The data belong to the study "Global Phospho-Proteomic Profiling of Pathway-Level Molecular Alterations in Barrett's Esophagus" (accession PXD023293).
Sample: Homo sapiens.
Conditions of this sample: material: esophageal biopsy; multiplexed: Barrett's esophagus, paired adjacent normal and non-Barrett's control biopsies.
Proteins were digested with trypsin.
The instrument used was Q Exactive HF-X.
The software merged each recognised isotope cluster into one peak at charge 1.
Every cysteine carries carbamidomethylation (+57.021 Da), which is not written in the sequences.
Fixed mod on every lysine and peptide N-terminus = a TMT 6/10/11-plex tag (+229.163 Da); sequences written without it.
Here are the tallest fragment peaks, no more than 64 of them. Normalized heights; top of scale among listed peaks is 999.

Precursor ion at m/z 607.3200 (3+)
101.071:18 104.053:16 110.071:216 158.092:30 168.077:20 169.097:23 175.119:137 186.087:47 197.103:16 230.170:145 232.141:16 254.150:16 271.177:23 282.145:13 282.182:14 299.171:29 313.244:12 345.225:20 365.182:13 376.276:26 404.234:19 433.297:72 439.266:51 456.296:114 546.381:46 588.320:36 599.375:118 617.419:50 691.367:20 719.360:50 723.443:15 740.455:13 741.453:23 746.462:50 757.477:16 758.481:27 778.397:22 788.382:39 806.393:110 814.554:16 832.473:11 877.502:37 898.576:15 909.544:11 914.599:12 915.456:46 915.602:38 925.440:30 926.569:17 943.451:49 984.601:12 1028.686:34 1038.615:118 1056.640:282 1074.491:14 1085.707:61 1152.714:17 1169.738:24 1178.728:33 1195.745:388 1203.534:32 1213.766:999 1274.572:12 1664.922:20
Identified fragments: 376.276 y_1, 433.297 y_2, 546.381 y_3, 617.419 y_4, 746.462 y_5, 877.502 y_6, 404.234 b_2, 588.320 b_4, 719.360 b_5, 806.393 b_6, 943.451 b_7, 1074.491 b_8, 1203.534 b_9, 1274.572 b_10, 788.382 b_6-H2O, 925.440 b_7-H2O, 691.367 a_5, 778.397 a_6, 915.456 a_7, 104.053 Imm-M, 110.071 Imm-H, 230.170 whole tag
Peptide call: SSPSMSHMEALGK (confident, 99%)
PTMs: only the fixed ones; Calculated monoisotopic mass: 1818.9374 Da; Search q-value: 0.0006; From protein: Calmodulin-regulated spectrin-associated protein 3 (CAMSAP3, Q9P1Y5); Residues: 379-391; Protein's organism: Homo sapiens; Order taken from the database: S1-S2, P3-S4